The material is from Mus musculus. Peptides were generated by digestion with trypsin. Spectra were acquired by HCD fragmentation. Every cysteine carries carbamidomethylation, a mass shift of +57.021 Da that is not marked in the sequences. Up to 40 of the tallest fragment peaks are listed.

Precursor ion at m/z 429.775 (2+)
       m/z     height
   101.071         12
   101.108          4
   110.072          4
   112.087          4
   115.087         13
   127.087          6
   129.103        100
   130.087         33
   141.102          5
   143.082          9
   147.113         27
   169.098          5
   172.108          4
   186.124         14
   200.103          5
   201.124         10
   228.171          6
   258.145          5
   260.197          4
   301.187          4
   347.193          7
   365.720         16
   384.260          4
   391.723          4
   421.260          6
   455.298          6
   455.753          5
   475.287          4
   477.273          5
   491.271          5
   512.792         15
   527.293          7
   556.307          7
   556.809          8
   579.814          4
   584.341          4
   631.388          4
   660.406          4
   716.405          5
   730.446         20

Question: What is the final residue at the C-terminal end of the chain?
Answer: Lysine, K.

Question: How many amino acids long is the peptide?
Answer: It has 8 residues.

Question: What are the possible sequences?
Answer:
#1 KGVVKAEK: confident, 99%

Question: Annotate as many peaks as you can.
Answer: [(147.113, "y(1)"), (347.193, "y(3)"), (475.287, "y(4)"), (730.446, "y(7)"), (186.124, "b(2)"), (384.260, "b(4)"), (129.103, "y(1)-H2O"), (130.087, "y(1)-NH3"), (258.145, "y(2)-H2O"), (169.098, "b(2)-NH3"), (101.108, "a(1)"), (421.260, "parent-NH3++")]

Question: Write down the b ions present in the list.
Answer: b2 and b4.